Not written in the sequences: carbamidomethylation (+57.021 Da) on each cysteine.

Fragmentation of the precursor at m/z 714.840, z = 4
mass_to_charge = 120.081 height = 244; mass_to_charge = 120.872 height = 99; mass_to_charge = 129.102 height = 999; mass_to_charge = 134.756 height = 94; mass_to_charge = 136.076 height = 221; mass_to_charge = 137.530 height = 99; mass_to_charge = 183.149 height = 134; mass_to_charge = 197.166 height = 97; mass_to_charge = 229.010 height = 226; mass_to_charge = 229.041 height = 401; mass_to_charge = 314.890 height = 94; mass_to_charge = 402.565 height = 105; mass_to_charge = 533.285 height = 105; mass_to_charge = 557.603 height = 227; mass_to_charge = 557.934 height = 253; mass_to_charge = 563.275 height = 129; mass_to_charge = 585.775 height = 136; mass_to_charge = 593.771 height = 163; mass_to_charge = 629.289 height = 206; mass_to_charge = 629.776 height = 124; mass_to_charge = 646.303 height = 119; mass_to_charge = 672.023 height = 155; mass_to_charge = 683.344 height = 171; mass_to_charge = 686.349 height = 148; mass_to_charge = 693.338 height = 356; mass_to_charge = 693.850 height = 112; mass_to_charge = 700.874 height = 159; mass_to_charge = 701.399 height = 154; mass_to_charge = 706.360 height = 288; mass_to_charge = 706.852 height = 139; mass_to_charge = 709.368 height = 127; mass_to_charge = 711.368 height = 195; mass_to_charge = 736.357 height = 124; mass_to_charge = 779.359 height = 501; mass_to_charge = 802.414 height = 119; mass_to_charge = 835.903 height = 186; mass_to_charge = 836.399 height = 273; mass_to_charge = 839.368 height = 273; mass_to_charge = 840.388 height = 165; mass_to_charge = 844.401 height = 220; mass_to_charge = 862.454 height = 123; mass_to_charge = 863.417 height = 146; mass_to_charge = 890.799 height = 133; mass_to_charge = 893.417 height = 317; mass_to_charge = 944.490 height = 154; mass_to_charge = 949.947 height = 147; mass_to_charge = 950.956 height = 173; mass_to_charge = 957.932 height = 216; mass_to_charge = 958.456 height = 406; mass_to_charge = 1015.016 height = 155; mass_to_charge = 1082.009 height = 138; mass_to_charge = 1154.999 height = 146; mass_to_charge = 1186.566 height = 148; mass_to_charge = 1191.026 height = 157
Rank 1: KIVHAFDMEDLGDKAVYCRCWRS (strong)
Formula: C124H190N36O36S3
Theoretical neutral mass: 2855.3306 Da
Explained intensity: 40%
Species: Homo sapiens
Neutral mass: 2855.331 Da
Fragment assignments: y12^2+ = 779.359 | b17-NH3^2+ = 958.456 | y10^2+ = 693.338 | y14^2+ = 893.417 | b15^2+ isotope = 836.399 | y20^3+ = 839.368 | b15^3+ isotope = 557.934 | imm F = 120.081 | b15^3+ = 557.603 | imm Y = 136.076 | y15^2+ = 957.932 | y9^2+ = 629.289 | b15^2+ = 835.903 | b10^2+ = 593.771 | b10 = 1186.566 | b13^2+ = 736.357 | y20^4+ = 629.776

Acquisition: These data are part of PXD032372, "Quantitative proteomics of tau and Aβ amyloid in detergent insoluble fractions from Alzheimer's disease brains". Species: Homo sapiens. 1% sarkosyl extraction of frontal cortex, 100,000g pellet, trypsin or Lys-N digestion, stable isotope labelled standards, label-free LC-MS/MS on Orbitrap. The sample: material: frontal cortex; clinical group: Alzheimer's disease. The proteins underwent Lys-N digestion. Instrument: Orbitrap Eclipse (fragmentation by HCD).